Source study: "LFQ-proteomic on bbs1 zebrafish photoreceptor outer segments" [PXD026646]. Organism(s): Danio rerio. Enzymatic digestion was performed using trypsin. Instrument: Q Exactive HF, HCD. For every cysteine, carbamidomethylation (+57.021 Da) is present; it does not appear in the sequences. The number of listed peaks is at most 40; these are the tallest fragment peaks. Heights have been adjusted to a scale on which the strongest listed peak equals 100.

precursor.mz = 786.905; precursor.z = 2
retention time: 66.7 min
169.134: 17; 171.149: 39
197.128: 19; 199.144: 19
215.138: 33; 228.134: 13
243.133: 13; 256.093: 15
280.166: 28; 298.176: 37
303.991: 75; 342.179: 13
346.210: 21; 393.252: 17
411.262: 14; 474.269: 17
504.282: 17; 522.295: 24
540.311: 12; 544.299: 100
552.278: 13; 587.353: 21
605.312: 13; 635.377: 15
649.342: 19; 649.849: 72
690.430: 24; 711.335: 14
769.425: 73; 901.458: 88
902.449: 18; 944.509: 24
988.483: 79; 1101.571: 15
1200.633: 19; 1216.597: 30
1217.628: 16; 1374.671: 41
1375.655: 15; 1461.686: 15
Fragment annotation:
605.312  y5
901.458  y8 +PAQ
988.483  y9 +S
1101.571  y10 +I
1216.597  y11 +D
1374.671  y13 +GT
199.144  b2 +VV
171.149  a2
280.166  internal-ISP-H2O
298.176  internal-ISP
Candidates:
1) VVGTDISPAQLEMGR - 90%
Elemental formula: C66H113N19O23S | Calculated mass: 1571.7977 Da | Share of listed intensity explained: 33% | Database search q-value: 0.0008 | Protein: Novel protein (CH211-31O18.3-001, Q1LYP9) | Species: Danio rerio